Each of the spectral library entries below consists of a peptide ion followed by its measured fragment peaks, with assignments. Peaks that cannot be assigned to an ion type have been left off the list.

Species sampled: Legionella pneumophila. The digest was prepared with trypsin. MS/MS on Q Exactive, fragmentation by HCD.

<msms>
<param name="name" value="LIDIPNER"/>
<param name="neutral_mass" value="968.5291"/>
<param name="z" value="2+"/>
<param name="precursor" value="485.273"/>
<mz>175.119 199.181 201.124 212.103 227.176 229.119 341.146 342.203 401.178 498.232 515.258 628.343 726.344 743.370 856.454</mz>
<intensity>9 86 10 2 19 4 2 29 2 11 64 49 2 100 8</intensity>
<assignment>"y1" "a2" "int. ID-CO" "int. PN" "b2" "int. ID" "int. PNE" "b3" "y3-NH3" "y4-NH3" "y4" "y5" "y6-NH3" "y6" "y7"</assignment>
</msms>
Estimated confidence: high, 99%

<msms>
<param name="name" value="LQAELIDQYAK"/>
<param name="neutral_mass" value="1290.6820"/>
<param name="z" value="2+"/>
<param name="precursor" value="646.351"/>
<mz>101.071 129.102 136.076 147.113 183.076 199.180 200.103 201.087 214.155 215.139 218.150 225.123 227.175 242.150 243.134 244.093 313.187 314.171 357.177 381.213 425.202 442.230 492.245 509.272 580.801 624.299 737.383 850.467 979.509 1050.547 1161.578</mz>
<intensity>10 12 10 11 7 21 8 6 6 23 9 32 15 83 7 8 17 11 6 18 8 7 10 20 13 34 30 26 22 100 13</intensity>
<assignment>"imm Q" "y1-H2O" "imm Y" "y1" "int. AE-H2O" "int. LI-CO" "int. QA" "int. AE" "a2" "int. EL-CO" "y2" "b2-NH3" "int. LI" "b2" "int. EL" "int. DQ" "b3" "int. AEL" "int. IDQ" "y3" "b4-NH3" "b4" "y4-NH3" "y4" "y10-H2O++" "y5" "y6" "y7" "y8" "y9" "y10-NH3"</assignment>
</msms>
Estimated confidence: high, 99%